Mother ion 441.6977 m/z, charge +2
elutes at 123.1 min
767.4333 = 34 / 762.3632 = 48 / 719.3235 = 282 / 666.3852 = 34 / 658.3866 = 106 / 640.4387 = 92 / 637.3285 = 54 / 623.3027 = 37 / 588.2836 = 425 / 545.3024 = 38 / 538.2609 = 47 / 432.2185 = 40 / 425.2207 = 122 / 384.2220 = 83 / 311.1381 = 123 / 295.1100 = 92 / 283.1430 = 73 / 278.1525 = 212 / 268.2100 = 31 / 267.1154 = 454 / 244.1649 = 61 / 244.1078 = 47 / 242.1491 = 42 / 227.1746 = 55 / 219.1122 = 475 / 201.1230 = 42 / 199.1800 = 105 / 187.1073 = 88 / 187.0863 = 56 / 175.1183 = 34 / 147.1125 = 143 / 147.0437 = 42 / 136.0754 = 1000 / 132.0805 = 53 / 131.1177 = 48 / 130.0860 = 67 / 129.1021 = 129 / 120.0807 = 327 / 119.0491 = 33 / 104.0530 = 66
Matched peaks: y1 +K 147.1125, y2 +M 278.1525, y3 +F 425.2207, y4 +Y 588.2836, y5 +M 719.3235, b2 +YM 295.1100, y1-H2O 129.1021, y1-NH3 130.0860, a2 267.1154, int. YF-CO 283.1430, int. YF 311.1381, imm(M) 104.0530, imm(F) 120.0807, imm(Y) 136.0754
Likeliest peptide: YMYFMK - confident
Modifications: none | Molecular formula: C43H59N7O9S2 | Protein: Box C/D snoRNA protein 1 (ZNHIT6, Q9NWK9) | Residues: 305-310 | Measured neutral mass: 881.381 Da

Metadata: This sample is of Homo sapiens origin. The proteins had been digested by trypsin. Method used for fragmentation: HCD.